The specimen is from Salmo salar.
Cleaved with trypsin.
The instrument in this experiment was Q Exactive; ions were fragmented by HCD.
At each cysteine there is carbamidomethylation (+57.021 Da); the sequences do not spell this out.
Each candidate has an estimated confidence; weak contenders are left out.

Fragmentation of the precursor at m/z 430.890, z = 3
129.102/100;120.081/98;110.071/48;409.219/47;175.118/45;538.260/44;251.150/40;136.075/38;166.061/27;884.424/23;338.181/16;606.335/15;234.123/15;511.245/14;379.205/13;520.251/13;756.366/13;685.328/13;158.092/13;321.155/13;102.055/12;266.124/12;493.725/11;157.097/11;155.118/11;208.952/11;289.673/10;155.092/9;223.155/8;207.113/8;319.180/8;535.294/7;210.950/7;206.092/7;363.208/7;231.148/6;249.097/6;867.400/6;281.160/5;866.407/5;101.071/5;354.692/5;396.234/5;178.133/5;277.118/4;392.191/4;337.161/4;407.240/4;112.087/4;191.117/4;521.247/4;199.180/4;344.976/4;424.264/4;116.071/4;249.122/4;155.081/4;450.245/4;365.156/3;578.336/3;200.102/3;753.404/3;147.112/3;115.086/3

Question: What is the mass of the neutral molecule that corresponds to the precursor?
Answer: M = (m/z − 1.00728) × 3 = 1289.648 Da.

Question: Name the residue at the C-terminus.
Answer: R = arginine.

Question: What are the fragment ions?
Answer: 175.118: y1 +R, 338.181: y2 +Y, 409.219: y3 +A, 538.260: y4 +E, 685.328: y5 +F, 756.366: y6 +A, 884.424: y7 +Q, 511.245: y8^2+ +H, 157.097: b2 +GV, 407.240: b4 +IH, 535.294: b5 +Q, 606.335: b6 +A, 753.404: b7 +F, 158.092: y1-17, 321.155: y2-17, 392.191: y3-17, 520.251: y4-18, 866.407: y7-18, 867.400: y7-17, 129.102: a2, 578.336: a6, 200.102: int QA, 223.155: int IH-28, 249.122: int FE-28, 251.150: int IH, 266.124: int HQ, 277.118: int FE, 337.161: int HQA, 379.205: int IHQ, 450.245: int IHQA, 101.071: imm Q, 102.055: imm E, 110.071: imm H, 112.087: imm R-17, 120.081: imm F, 136.075: imm Y

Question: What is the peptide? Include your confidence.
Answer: GVIHQAFEAYR, 99%

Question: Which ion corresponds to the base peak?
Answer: The m/z 129.102 peak is a2, meaning the first 2 residues (GV), charge 1+, minus CO.

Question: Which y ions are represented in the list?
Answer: y1, y2, y3, y4, y5, y6, y7 and y8.

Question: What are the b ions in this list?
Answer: b2, b4, b5, b6 and b7.